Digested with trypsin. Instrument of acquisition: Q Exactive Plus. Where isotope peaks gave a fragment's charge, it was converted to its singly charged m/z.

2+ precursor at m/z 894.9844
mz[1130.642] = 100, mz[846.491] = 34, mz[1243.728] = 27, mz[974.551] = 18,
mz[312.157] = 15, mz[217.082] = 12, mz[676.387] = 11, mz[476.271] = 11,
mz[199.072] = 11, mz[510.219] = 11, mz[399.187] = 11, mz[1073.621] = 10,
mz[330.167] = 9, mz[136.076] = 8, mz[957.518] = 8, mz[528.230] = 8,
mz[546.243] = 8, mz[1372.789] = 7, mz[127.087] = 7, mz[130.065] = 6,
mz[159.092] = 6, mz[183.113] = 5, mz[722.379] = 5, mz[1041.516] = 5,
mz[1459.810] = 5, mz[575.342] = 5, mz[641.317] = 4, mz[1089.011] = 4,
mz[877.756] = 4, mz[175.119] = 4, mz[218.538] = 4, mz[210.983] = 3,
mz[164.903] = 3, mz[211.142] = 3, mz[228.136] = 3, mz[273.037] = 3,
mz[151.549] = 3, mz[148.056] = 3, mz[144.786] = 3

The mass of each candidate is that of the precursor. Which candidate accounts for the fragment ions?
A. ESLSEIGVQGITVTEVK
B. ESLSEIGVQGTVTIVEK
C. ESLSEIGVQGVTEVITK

Best fit: A
Matched b and y fragment ions: 12 for A, 10 for B and 10 for C.

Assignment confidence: 99%
Peak identities:
1130.64,y11
846.49,y8
1243.73,y12
974.55,y9
312.16,b3-H2O
217.08,b2
676.39,y6
476.27,y4
199.07,b2-H2O
399.19,b4-H2O
1073.62,y10
330.17,b3
957.52,y9-NH3
528.23,b5-H2O
546.24,b5
1459.81,y14
575.34,y5
641.32,b6-H2O
228.14,VQ internal